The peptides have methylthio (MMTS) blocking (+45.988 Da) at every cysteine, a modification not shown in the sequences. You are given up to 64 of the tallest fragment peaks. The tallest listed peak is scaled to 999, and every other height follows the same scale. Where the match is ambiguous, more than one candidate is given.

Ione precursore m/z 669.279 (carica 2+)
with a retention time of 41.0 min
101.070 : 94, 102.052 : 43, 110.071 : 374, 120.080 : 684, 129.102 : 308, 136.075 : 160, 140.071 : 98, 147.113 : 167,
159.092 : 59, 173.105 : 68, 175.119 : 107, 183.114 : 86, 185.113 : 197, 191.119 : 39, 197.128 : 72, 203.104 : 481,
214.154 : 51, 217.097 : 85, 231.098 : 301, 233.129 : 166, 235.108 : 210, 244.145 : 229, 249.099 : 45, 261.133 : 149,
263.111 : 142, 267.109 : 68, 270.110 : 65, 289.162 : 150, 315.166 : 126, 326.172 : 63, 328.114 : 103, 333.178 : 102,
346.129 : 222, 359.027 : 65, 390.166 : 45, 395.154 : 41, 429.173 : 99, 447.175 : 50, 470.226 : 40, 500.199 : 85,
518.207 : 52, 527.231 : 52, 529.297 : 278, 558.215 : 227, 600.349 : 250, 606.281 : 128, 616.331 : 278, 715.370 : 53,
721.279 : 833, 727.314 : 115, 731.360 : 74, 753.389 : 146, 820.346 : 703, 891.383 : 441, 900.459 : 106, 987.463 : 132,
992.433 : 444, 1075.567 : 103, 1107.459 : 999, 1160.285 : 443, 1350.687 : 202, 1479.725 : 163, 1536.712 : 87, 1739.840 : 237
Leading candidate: TEDTAVYYCAR (prob. 0.99)
Modifications: only the fixed ones
Share of listed intensity explained: 43%
Cleavages seen: 8 of 10
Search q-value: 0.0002
Measured neutral mass: 1336.543 Da
Stretches of unproven order: T1-E2, C9-A10
Assigned peaks:
101.070 : 94 [unassigned], 102.052 : 43 [unassigned], 110.071 : 374 [unassigned], 120.080 : 684 [unassigned], 129.102 : 308 [unassigned], 136.075 : 160 [imm Y], 140.071 : 98 [unassigned], 147.113 : 167 [unassigned],
159.092 : 59 [unassigned], 173.105 : 68 [unassigned], 175.119 : 107 [y1+], 183.114 : 86 [unassigned], 185.113 : 197 [unassigned], 191.119 : 39 [unassigned], 197.128 : 72 [unassigned], 203.104 : 481 [a2+],
214.154 : 51 [unassigned], 217.097 : 85 [unassigned], 231.098 : 301 [b2+], 233.129 : 166 [unassigned], 235.108 : 210 [unassigned], 244.145 : 229 [unassigned], 249.099 : 45 [unassigned], 261.133 : 149 [unassigned],
263.111 : 142 [unassigned], 267.109 : 68 [unassigned], 270.110 : 65 [unassigned], 289.162 : 150 [unassigned], 315.166 : 126 [unassigned], 326.172 : 63 [unassigned], 328.114 : 103 [b3-H2O+], 333.178 : 102 [unassigned],
346.129 : 222 [b3+], 359.027 : 65 [unassigned], 390.166 : 45 [unassigned], 395.154 : 41 [y3+], 429.173 : 99 [unassigned], 447.175 : 50 [b4+], 470.226 : 40 [unassigned], 500.199 : 85 [b5-H2O+],
518.207 : 52 [b5+], 527.231 : 52 [unassigned], 529.297 : 278 [unassigned], 558.215 : 227 [y4+], 600.349 : 250 [unassigned], 606.281 : 128 [unassigned], 616.331 : 278 [unassigned], 715.370 : 53 [unassigned],
721.279 : 833 [y5+], 727.314 : 115 [unassigned], 731.360 : 74 [unassigned], 753.389 : 146 [unassigned], 820.346 : 703 [y6+], 891.383 : 441 [y7+], 900.459 : 106 [unassigned], 987.463 : 132 [unassigned],
992.433 : 444 [y8+], 1075.567 : 103 [unassigned], 1107.459 : 999 [y9+], 1160.285 : 443 [unassigned], 1350.687 : 202 [unassigned], 1479.725 : 163 [unassigned], 1536.712 : 87 [unassigned], 1739.840 : 237 [unassigned]

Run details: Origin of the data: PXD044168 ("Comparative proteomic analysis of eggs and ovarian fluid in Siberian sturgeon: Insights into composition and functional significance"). Material from Acipenser baerii was analysed. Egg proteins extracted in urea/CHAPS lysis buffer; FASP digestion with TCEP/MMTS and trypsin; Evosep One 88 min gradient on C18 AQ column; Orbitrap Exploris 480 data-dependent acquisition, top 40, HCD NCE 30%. Enzyme: trypsin. Instrument: Orbitrap Exploris 480.